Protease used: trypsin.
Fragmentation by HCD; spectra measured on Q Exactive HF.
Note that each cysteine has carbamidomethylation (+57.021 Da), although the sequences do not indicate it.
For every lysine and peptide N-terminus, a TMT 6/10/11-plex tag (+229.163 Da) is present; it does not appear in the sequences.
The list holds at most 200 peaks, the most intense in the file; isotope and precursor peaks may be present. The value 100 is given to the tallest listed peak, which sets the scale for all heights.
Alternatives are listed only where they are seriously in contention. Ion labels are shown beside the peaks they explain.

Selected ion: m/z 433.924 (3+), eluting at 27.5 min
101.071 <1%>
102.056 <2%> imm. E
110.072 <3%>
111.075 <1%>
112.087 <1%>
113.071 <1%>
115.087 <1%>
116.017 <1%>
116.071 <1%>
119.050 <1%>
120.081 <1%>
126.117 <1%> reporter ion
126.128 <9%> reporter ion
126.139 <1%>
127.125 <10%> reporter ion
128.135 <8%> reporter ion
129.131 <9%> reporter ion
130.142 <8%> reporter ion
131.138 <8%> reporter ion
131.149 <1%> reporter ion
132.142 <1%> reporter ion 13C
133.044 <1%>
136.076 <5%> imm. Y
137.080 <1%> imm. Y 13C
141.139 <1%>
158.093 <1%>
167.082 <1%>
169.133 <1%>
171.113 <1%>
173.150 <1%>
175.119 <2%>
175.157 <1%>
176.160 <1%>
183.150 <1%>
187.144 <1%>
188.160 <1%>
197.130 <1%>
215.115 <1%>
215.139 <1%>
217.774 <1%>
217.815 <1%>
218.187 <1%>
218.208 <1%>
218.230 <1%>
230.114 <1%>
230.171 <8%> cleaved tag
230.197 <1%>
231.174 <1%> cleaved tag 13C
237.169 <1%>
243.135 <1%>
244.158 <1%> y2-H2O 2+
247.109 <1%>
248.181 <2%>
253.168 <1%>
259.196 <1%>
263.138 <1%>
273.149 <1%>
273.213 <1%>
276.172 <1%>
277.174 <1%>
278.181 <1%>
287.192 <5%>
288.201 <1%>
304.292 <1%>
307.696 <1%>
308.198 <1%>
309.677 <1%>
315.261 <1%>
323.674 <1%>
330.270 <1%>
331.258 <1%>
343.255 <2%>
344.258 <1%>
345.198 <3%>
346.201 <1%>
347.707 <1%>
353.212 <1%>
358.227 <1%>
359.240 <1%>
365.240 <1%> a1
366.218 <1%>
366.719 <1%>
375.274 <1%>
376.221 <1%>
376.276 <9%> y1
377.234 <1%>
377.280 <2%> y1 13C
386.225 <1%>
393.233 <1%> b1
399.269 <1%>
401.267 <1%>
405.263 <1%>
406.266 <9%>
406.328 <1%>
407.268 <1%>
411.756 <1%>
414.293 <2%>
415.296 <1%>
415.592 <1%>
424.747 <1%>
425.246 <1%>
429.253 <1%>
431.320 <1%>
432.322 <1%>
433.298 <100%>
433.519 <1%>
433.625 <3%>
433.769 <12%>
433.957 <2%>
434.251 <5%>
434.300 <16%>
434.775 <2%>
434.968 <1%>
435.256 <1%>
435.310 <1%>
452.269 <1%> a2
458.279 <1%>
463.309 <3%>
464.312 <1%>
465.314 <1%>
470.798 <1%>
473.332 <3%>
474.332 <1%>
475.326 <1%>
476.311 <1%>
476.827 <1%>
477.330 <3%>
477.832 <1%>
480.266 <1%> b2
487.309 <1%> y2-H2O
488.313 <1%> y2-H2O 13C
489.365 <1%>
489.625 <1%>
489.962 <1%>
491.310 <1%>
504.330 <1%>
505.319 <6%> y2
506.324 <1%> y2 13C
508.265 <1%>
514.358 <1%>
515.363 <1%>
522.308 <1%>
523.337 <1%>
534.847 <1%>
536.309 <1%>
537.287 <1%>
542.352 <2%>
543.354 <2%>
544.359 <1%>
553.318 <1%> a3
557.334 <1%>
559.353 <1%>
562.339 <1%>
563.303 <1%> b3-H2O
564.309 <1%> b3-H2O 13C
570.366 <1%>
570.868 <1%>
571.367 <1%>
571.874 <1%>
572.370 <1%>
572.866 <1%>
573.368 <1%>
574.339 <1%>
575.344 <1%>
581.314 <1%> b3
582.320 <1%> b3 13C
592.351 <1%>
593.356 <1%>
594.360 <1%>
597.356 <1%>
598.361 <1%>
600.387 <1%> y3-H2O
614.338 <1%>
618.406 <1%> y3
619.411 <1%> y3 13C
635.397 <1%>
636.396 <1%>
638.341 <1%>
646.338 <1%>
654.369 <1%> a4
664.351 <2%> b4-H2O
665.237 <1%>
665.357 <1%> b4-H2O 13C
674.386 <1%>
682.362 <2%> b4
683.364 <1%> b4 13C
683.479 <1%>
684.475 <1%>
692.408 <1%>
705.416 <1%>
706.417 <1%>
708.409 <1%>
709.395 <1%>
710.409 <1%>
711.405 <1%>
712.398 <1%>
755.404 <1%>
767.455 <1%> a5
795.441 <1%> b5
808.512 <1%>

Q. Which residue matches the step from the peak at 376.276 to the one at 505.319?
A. The gap amounts to 129.043; the matching residue is glutamate (E) at residue mass 129.043.

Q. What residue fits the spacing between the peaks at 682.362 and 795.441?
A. The gap equals 113.079 and corresponds to leucine or isoleucine (L/I), which has a residue mass of 113.084.

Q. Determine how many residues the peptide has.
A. Its length is 7 residues.

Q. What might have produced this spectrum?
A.
1. YSTTLEK, secure

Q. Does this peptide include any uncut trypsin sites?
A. None present.

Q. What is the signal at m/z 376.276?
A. The ion at m/z 376.276 is y1, corresponding to the last residue (K), charge 1+.

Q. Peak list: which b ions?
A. b1, b2, b3, b4 and b5.